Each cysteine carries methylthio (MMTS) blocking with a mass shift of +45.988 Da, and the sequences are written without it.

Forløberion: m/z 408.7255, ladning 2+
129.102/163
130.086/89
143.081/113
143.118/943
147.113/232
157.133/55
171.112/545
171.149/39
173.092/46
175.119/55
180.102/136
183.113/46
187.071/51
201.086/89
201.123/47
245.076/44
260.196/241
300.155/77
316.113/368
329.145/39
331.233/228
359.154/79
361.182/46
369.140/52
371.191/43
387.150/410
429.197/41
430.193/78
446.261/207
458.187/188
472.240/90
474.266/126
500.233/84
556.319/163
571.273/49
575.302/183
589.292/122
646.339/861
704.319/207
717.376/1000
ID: VAAEDALK, probability 99%
Mods: none | Molecular formula: C35H61N9O13 | Calculated mass: 815.4389 Da | Precursor error: -3.0 ppm | Intensity explained: 78% | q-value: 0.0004 | Protein match: Importin N-terminal domain-containing protein (AXG93_323s1010, A0A176VSE9) | Location: 31-38 | Taxon: Marchantia polymorpha | Stretches of unproven order: none
Annotated peaks:
147.113	y1 +K
260.196	y2 +L
331.233	y3 +A
446.261	y4 +D
575.302	y5 +E
646.339	y6 +A
717.376	y7 +A
171.112	b2 +VA
371.191	b4 +AE
129.102	y1-H2O
130.086	y1-NH3
143.118	a2
143.081	internal AA
173.092	internal AE-CO
187.071	internal DA
201.086	internal AE
245.076	internal ED
300.155	internal DAL
316.113	internal AED
387.150	internal AAED
429.197	internal EDAL

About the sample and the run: The specimen is from Marchantia polymorpha. The protein sample was treated with trypsin for digestion. Peptides were fragmented with HCD and the spectra were recorded on Orbitrap Exploris 480.